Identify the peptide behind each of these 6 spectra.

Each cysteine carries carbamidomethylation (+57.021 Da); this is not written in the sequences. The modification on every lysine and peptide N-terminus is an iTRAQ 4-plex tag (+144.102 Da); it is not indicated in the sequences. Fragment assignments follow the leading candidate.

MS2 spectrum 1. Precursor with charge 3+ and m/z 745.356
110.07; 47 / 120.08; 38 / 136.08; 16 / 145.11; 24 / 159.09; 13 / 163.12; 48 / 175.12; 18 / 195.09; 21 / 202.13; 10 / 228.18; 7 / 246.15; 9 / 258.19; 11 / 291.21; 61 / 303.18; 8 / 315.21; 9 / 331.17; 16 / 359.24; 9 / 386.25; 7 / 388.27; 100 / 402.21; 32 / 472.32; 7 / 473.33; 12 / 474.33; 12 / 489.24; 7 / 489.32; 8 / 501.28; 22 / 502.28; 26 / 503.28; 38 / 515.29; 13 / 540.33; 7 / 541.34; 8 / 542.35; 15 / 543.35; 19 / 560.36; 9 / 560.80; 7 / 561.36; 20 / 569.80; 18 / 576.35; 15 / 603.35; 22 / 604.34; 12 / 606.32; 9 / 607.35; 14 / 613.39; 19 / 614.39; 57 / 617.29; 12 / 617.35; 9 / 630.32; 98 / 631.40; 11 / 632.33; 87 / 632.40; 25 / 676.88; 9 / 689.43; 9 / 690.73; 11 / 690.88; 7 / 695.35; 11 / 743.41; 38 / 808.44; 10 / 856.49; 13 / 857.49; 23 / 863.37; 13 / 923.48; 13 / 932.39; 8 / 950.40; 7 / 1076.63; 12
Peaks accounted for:
mz,ion
120.08,imm F
136.08,imm Y
145.11,tag ion
175.12,y(1)
246.15,y(2)
489.24,b(3)
617.29,b(4)
695.35,y(6)
808.44,y(7)
863.37,b(6)
932.39,b(7)-H2O
950.40,b(7)
Match: SQEQMDSFTLDINTAYAR, high

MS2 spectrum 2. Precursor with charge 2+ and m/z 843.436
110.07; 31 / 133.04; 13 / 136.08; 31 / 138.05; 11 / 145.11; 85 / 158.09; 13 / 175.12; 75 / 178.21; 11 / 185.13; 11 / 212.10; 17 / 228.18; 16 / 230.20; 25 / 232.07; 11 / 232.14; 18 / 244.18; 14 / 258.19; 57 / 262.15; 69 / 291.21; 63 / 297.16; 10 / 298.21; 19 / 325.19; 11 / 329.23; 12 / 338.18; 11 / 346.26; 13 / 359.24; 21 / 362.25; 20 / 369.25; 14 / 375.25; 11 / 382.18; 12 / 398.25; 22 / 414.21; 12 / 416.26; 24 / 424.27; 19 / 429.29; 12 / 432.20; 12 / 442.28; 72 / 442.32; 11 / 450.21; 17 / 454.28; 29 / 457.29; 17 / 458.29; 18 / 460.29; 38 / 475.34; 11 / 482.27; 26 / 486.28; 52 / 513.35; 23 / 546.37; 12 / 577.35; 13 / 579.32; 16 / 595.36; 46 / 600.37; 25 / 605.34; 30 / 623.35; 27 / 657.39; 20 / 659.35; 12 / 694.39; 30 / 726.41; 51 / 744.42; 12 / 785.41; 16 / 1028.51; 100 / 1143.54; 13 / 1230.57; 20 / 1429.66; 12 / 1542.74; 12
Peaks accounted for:
mz,ion
110.07,imm H
145.11,tag ion
158.09,y(1)-NH3
175.12,y(1)
230.20,a(1)
258.19,b(1)
329.23,b(2)
382.18,y(3)-NH3
429.29,a(3)
457.29,b(3)
785.41,y(7)
1028.51,y(9)
Match: LAQSNGWGVMVSHR, high

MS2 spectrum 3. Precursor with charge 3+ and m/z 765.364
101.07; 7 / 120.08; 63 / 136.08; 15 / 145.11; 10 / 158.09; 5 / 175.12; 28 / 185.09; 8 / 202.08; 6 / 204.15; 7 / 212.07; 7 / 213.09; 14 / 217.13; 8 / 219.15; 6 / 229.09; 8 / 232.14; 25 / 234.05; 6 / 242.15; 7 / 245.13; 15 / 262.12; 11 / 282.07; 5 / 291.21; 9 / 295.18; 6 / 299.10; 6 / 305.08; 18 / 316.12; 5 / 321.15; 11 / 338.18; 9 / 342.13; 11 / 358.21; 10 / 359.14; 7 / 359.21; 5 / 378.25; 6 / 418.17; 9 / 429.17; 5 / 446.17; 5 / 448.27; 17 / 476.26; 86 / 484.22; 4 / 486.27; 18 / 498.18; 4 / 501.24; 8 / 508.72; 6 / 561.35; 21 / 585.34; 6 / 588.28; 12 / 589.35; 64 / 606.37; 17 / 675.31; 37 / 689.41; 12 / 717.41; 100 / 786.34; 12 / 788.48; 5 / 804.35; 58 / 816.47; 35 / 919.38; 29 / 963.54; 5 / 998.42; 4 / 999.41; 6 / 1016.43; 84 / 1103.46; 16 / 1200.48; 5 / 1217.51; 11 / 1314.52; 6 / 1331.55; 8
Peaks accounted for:
mz,ion
101.07,imm Q
120.08,imm F
136.08,imm Y
145.11,tag ion
158.09,y(1)-NH3
175.12,y(1)
185.09,internal SP
202.08,internal NS
204.15,a(1)
213.09,internal PD
217.13,internal PF-CO
229.09,internal NN
232.14,b(1)
242.15,internal LQ
245.13,internal PF
262.12,internal FN
316.12,internal NNS
321.15,y(2)-NH3
338.18,y(2)
342.13,internal PDE
358.21,internal PFL
429.17,internal SPDE
448.27,a(3)
476.26,b(3)
484.22,y(3)-NH3
486.27,internal PFLQ
501.24,y(3)
508.72,y(8)^2+
561.35,a(4)
585.34,internal PFLQV
588.28,y(4)
589.35,b(4)
675.31,y(5)
689.41,a(5)
717.41,b(5)
786.34,y(6)-H2O
788.48,a(6)
804.35,y(6)
816.47,b(6)
919.38,y(7)
963.54,b(7)
998.42,y(8)-H2O
999.41,y(8)-NH3
1016.43,y(8)
1103.46,y(9)
1200.48,y(10)-NH3
1217.51,y(10)
1314.52,y(11)-NH3
1331.55,y(11)
Match: SPFLQVFNNSPDESSYYR, very high

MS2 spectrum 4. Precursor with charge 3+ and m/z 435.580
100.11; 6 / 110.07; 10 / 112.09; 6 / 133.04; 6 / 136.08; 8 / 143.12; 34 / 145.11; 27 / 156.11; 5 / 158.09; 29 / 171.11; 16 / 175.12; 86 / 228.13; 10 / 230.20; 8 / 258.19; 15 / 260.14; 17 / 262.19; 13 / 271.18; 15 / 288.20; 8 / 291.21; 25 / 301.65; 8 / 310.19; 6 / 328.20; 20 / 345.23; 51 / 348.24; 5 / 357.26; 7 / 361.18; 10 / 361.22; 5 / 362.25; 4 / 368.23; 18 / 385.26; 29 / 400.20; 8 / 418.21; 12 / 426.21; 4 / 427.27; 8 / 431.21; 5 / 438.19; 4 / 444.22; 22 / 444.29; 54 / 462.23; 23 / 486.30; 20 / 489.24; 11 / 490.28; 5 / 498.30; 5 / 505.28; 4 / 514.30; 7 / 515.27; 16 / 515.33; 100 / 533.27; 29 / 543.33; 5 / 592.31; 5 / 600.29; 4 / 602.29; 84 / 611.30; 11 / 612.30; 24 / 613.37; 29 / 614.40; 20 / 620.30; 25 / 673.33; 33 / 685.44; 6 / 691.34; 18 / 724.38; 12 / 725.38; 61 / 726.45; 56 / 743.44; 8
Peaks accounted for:
mz,ion
112.09,imm R-NH3
143.12,internal AV-CO
145.11,tag ion
158.09,y(1)-NH3
171.11,internal AV
175.12,y(1)
228.13,internal AVG
260.14,b(1)
271.18,y(2)-NH3
288.20,y(2)
328.20,y(3)-NH3
345.23,y(3)
361.18,b(2)
427.27,y(4)-NH3
444.22,b(3)-H2O
444.29,y(4)
462.23,b(3)
498.30,y(5)-NH3
505.28,a(4)
514.30,y(11)-H2O^2+
515.33,y(5)
533.27,b(4)
592.31,a(5)
602.29,b(5)-H2O
614.40,y(6)
620.30,b(5)
673.33,b(6)-H2O
685.44,y(7)
691.34,b(6)
Match: DTTASAVAVGLR, very high

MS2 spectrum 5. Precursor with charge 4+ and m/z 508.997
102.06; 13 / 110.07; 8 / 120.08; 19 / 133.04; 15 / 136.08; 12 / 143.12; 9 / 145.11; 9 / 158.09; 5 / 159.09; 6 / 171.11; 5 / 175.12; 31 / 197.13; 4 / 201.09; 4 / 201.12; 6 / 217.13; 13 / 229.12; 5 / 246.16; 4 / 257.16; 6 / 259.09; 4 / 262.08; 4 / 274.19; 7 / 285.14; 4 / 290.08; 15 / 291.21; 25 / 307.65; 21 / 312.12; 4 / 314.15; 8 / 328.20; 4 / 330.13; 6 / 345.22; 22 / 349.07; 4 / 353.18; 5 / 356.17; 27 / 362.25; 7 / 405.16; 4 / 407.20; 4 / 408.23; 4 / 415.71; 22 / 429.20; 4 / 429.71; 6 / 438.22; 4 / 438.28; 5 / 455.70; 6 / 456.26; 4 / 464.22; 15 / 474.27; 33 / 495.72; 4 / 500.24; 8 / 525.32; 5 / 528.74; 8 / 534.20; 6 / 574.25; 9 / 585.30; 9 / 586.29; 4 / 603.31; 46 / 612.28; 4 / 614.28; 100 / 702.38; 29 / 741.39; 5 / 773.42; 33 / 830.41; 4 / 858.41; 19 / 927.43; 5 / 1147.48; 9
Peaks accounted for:
mz,ion
102.06,imm E
110.07,imm H
120.08,imm F
133.04,imm C(cam)
143.12,internal AV-CO
145.11,tag ion
158.09,y(1)-NH3
171.11,internal AV
175.12,y(1)
201.09,internal EA
201.12,internal VE-CO
229.12,internal VE
257.16,y(2)-NH3
259.09,internal EE
262.08,internal CE-CO
274.19,y(2)
290.08,internal CE
307.65,b(4)^2+
312.12,internal EEA-H2O
328.20,y(3)-NH3
330.13,internal EEA
345.22,y(3)
356.17,b(5)^2+
405.16,internal PFC
429.20,internal AVEE
429.71,b(6)^2+
456.26,y(4)-H2O
474.27,y(4)
500.24,b(3)
534.20,internal PFCE
574.25,b(8)^2+
585.30,y(5)-H2O
586.29,a(4)
603.31,y(5)
614.28,b(4)
702.38,y(6)
773.42,y(7)
830.41,a(6)
858.41,b(6)
1147.48,b(8)
Match: HSMNPFCEIAVEEAVR, very high

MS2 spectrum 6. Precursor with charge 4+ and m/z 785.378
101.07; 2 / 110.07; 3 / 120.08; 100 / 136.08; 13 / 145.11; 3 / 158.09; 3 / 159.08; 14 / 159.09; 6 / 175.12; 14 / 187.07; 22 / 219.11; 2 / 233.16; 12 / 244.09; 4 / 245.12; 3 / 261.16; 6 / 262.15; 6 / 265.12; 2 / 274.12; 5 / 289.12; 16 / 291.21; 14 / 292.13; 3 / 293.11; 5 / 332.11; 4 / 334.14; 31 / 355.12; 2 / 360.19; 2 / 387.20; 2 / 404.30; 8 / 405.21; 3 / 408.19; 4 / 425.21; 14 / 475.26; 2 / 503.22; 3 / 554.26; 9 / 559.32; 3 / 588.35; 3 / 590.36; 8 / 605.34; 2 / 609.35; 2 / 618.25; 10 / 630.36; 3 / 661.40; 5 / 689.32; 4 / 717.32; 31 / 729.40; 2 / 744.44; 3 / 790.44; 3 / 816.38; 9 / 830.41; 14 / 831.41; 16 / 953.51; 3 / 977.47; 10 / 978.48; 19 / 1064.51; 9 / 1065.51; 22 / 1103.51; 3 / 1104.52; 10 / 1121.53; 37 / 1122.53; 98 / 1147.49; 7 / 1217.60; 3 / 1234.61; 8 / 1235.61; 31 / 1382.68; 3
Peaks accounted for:
mz,ion
101.07,imm Q
136.08,imm Y
145.11,tag ion
291.21,y(1)
404.30,y(2)
503.22,b(3)
590.36,y(4)
618.25,b(4)
661.40,y(5)
689.32,a(5)
717.32,b(5)
790.44,y(6)
816.38,b(6)
953.51,y(7)
1147.49,b(9)
Match: ENDDVVSEDLVQQDVQDLYEAGELK, high

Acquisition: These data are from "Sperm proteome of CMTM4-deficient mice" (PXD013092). The origin of the sample is Mus musculus. Sample details: material: sperm; itraq mix: Cmtm4 knockout and wild type. Digestion protease: trypsin. These spectra were measured on Q Exactive.